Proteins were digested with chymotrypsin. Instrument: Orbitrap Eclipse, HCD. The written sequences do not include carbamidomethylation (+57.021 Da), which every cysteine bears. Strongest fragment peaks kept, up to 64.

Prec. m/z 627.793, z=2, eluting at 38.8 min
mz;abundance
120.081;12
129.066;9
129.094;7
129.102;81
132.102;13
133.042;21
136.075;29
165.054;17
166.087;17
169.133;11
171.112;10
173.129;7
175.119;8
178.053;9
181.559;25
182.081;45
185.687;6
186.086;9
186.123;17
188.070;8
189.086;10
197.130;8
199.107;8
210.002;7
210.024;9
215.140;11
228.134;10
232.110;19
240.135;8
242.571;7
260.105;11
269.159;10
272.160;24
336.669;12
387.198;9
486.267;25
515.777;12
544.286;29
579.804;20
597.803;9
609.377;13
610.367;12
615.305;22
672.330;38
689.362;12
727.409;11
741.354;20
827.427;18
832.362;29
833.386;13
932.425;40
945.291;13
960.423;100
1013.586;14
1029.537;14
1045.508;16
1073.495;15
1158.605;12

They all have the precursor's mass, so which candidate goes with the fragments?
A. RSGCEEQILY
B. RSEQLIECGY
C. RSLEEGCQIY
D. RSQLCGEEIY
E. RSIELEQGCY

Choose C, RSLEEGCQIY. Totals of matched b and y ions: 3 for A, 3 for B, 8 for C, 3 for D and 3 for E.

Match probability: 99%
Peak labels:
- immonium C(cam), 133.042
- immonium Y, 136.075
- y1+, 182.081
- b6++, 336.669
- b4+, 486.267
- b5+, 615.305
- b6+, 672.330
- b7+, 832.362
- a8+, 932.425
- b8+, 960.423
- a9+, 1045.508
- b9+, 1073.495